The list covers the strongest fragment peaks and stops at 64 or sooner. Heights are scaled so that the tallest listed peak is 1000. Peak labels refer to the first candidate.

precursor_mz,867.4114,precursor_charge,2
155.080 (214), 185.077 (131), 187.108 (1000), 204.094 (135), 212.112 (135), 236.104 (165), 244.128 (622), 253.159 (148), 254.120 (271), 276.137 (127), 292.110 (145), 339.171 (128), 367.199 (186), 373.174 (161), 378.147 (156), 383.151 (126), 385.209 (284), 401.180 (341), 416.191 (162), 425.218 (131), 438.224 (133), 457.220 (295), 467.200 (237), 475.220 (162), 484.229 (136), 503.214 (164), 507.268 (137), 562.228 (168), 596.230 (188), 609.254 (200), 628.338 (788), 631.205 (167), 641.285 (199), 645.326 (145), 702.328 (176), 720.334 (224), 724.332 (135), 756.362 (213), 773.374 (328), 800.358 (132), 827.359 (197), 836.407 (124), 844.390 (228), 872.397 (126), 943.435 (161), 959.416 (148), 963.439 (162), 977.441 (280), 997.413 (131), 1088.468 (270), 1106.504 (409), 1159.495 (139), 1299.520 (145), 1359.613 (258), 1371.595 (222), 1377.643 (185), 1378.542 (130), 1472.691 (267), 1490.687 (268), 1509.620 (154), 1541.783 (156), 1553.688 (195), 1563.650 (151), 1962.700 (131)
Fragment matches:
- 155.080: int. GP
- 187.108: y2
- 244.128: y3
- 276.137: int. FQ
- 385.209: int. PSSL
- 401.180: int. QQSG
- 457.220: b4-H2O
- 475.220: b4
- 628.338: y7
- 702.328: b7-H2O
- 720.334: b7
- 773.374: b8-H2O
- 844.390: b9-H2O
- 872.397: y9
- 943.435: y10
- 959.416: b10-H2O
- 977.441: b10
- 1088.468: b11-H2O
- 1106.504: b11
- 1359.613: b14-H2O
- 1377.643: b14
- 1472.691: b15-H2O
- 1490.687: b15
Sequence: AFQQSGTAADEPSSLGPA
Estimated probability: 0.99
Formula: C73H112N20O29; Precursor error: +10.3 ppm; Explained intensity: 52%; Backbone bonds with an ion: 9 of 17; Protein: Peroxisomal membrane protein PEX14 (PEX14, O75381); Organism: Homo sapiens; Observed mass: 1732.808 Da

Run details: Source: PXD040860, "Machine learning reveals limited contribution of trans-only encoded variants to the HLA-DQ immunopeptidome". In terms of species, the sample is from Homo sapiens. Experimental condition: run type: fraction series; strain: IHW09060; material: HLA-homozygous B lymphoblastoid cells; medium: RPMI with 15% fetal bovine serum and sodium pyruvate; extract: HLA-DQ-bound peptides (SPVL3 antibody affinity eluate); fraction: RP-HPLC fraction 18. Data were acquired on peptides that had not been treated with a protease. Data were collected on TripleTOF 5600.